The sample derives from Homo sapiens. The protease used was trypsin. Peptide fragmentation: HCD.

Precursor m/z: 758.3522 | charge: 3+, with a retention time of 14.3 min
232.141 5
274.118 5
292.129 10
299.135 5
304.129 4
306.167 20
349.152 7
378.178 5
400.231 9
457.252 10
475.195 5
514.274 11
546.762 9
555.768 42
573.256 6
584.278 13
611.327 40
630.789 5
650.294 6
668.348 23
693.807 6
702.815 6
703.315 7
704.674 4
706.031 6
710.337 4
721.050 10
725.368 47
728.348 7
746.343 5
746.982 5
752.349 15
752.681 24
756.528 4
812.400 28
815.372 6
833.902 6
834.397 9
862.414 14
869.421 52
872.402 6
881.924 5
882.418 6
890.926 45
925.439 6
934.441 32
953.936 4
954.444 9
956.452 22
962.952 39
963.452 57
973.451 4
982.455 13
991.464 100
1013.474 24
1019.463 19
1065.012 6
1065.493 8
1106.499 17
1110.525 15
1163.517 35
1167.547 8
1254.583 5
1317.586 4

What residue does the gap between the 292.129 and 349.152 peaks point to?
Subtraction gives 57.023, which matches the residue mass of glycine (G) (57.021).

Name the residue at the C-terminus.
Arginine (R).

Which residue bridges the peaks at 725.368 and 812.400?
Delta = 87.032; match: serine (S) (residue mass 87.032).

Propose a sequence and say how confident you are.
SGFGGSGGGR[+14.0157]GGASGPGSGSGGPGGPAGR
Confidence: almost certain, 99%

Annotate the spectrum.
ion	m/z
y2	232.141
b3-H2O	274.118
b3	292.129
int SGPG	299.135
y7^2	306.167
b4	349.152
y4	400.231
y5	457.252
b6-H2O	475.195
y6	514.274
y14-H2O^2	546.762
y14^2	555.768
b15-H2O^2	573.256
y15^2	584.278
y7	611.327
b16^2	630.789
b17-H2O^2	650.294
y8	668.348
b18-H2O^2	693.807
b18^2	702.815
b18^2 isotope	703.315
y27^3	710.337
y9	725.368
precursor-H2O^3	752.349
precursor-NH3^3	752.681
y10	812.400
y21^2	833.902
y21^2 isotope	834.397
y22^2	862.414
y11	869.421
y23-H2O^2	881.924
y23-NH3^2	882.418
y23^2	890.926
y24-H2O^2	925.439
y24^2	934.441
y25-NH3^2	954.444
y12	956.452
y25^2	962.952
y25^2 isotope	963.452
y26-H2O^2	982.455
y26^2	991.464
y13	1013.474
b13	1019.463
b14	1106.499
y14	1110.525
b15	1163.517
y15	1167.547
y16	1254.583
b17	1317.586